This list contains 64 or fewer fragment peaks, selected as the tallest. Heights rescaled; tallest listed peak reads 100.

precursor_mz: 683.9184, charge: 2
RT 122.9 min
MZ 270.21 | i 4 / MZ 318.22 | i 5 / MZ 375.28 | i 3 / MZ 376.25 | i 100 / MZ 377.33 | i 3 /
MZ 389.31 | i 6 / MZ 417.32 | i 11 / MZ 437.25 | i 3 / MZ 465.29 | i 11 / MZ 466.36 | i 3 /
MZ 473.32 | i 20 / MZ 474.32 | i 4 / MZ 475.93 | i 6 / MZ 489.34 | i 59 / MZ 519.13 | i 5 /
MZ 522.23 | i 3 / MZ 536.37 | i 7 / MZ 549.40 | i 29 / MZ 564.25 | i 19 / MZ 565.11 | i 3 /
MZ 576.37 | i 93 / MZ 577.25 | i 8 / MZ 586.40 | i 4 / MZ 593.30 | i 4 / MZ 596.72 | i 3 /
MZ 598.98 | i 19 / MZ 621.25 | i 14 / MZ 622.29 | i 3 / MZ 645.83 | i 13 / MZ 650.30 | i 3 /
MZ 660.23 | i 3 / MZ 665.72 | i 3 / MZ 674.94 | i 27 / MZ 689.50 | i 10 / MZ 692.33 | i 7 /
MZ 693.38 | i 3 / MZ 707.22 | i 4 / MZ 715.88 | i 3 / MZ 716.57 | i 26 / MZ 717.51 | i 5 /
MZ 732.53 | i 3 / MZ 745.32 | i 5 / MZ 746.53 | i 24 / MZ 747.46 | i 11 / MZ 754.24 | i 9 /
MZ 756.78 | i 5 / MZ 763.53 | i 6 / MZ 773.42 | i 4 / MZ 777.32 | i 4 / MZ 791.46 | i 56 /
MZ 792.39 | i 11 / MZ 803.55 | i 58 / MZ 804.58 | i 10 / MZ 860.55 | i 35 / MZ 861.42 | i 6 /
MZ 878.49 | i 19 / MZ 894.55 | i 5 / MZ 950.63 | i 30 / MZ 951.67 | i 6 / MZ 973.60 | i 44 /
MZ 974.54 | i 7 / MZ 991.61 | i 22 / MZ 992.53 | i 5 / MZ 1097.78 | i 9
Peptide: VAVFFGGLSIK[+229.1629] 99%
Modified residues: a TMT 6/10/11-plex tag on K11 | Molecular formula: C64[13C]4H108N13[15N]O15 | Calculated monoisotopic mass: 1365.8223 Da | Precursor error: -0.0 ppm | Matched intensity: 81% | Precursor neutral mass: 1365.822 Da
Ions assigned:
  376.25 y1
  489.34 y2
  576.37 y3
  689.50 y4
  746.53 y5
  803.55 y6
  950.63 y7
  475.93 y7²⁺
  1097.78 y8
  549.40 y8²⁺
  598.98 y9²⁺
  270.21 b3
  417.32 b4
  564.25 b5
  621.25 b6
  791.46 b8
  878.49 b9
  991.61 b10
  773.42 b8-H2O
  860.55 b9-H2O
  973.60 b10-H2O
  389.31 a4
  536.37 a5
  674.94 precursor-H2O²⁺
  377.33 y1+i
  565.11 b5+i
  577.25 y3+i
  622.29 b6+i
  747.46 y5+i
  792.39 b8+i
  804.58 y6+i
  861.42 b9-H2O+i
  951.67 y7+i
  974.54 b10-H2O+i
  992.53 b10+i

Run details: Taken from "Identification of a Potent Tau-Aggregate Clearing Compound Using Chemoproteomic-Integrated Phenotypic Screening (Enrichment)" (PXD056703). Organism of origin: Homo sapiens. Chemoproteomic target identification for a tau-aggregate clearing compound: SH-SY5Y cells were treated with photoaffinity/alkyne probe compounds with or without excess competitor compound, and probe-labelled proteins were enriched and quantified by TMT multiplexing. The study aims to find the protein targets (e.g. ER thioredoxin-domain proteins) that mediate tau aggregate clearance. Live SH-SY5Y cells treated with probe (5 µM) ± competitor (25 µM) 30 min; lysis, CuAAC click to biotin-azide, MeOH/CHCl3 precipitation, reduction/alkylation, streptavidin enrichment, on-bead trypsin digestion, TMT labelling, fractionation; Orbitrap Fusion Lumos. Conditions of this sample: strain: SH-SY5Y; material: cell lysate; extract: streptavidin enrichment of probe-labelled proteins. The proteins had been digested by trypsin. MS2 spectra: CID, acquired on Orbitrap Fusion Lumos. MS2 resolution: low (0.5 m/z tolerance).